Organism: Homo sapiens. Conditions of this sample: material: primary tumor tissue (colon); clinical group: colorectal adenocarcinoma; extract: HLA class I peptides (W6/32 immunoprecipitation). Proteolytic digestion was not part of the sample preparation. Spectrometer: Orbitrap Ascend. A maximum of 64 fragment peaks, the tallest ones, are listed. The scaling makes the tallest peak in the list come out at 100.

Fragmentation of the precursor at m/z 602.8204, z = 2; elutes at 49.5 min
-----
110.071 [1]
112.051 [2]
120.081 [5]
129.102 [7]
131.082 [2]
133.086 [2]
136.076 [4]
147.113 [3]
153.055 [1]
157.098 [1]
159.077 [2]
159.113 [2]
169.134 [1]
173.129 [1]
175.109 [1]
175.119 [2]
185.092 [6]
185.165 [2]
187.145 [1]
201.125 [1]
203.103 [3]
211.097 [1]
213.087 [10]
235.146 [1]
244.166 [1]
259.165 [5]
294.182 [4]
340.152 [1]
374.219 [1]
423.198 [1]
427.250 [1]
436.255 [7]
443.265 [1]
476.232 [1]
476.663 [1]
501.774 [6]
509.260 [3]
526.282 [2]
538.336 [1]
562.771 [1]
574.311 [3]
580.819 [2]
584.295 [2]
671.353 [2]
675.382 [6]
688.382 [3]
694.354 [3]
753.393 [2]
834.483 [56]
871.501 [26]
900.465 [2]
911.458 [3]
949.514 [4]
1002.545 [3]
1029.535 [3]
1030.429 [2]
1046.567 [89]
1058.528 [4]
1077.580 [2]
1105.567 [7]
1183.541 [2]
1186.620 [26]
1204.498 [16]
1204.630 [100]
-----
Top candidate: GTPDPSRSIFK, 99%
PTMs: none
Chemical formula: C53H85N15O17
Theoretical neutral mass: 1203.6248 Da
Precursor mass error: +1.2 ppm
Source protein: Secernin-1 (SCRN1, Q12765)
Protein positions: 296-306
Species: Homo sapiens
Stretches of unproven order: P5-I9
Peak labels: 120.081: immonium F; 129.102: y1-H2O; 131.082: a2; 147.113: y1; 159.077: b2; 294.182: y2; 574.311: y10++; 688.382: int PSRSIF; 834.483: y7; 911.458: b9; 949.514: y8; 1029.535: y9-NH3; 1046.567: y9; 1058.528: b10; 1204.630: precursor